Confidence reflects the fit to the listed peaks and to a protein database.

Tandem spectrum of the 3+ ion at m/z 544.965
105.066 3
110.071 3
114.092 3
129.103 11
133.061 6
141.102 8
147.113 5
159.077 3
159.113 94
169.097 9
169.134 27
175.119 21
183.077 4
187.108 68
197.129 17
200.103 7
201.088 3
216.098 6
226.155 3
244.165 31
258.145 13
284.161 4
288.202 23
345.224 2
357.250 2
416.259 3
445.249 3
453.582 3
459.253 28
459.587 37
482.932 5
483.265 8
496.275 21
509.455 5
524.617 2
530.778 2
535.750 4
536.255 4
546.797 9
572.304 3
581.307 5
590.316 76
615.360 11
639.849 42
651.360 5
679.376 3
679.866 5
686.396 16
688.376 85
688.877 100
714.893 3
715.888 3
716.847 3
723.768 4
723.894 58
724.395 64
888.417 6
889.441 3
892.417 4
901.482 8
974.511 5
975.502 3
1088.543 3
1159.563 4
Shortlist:
* SVAPVSTPSRPHELR (very high, 99%)
Modifications: none
Monoisotopic mass: 1631.8744 Da
Matched intensity: 81%
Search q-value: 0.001
Protein: Cytochrome c family protein (C7S16_2858, A0AAW9D417)
Location: 147-161
Species: Burkholderia thailandensis
Measured neutral mass: 1631.873 Da
What each peak is: y12++ isotope at 688.877; a2 at 159.113; y12++ at 688.376; y10++ at 590.316; b2 at 187.108; y13++ isotope at 724.395; y13++ at 723.894; y11++ at 639.849; y12+++ isotope at 459.587; y12+++ at 459.253; internal PV-CO at 169.134; y2 at 288.202; y8++ at 496.275; y1 at 175.119; internal PV at 197.129; b3 at 258.145; b2-H2O at 169.097; y9++ at 546.797; y13+++ isotope at 483.265; y8-NH3 at 974.511; y5 at 651.360; y13+++ at 482.932; y12-NH3++ at 679.866; y10-H2O++ at 581.307; internal PVS at 284.161; y13-H2O++ at 714.893; y12-H2O++ at 679.376; immonium H at 110.071

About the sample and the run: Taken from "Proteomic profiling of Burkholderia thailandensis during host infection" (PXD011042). The study's record names Homo sapiens and Burkholderia thailandensis. The study applies BONCAT labelling (azidonorleucine incorporated through an engineered methionyl-tRNA synthetase, then biotin click chemistry and streptavidin enrichment) to Burkholderia thailandensis. It profiles the bacterial proteome during infection of A549 human lung epithelial cells and compares it with bacterial monoculture in LB. Input lysates and enriched eluates were analysed, with three biological replicates per condition for the quantitative comparison. Recorded for this sample: extract: total lysate (input); fraction: gel band 9. The sample was digested using trypsin. The instrument used was Q Exactive.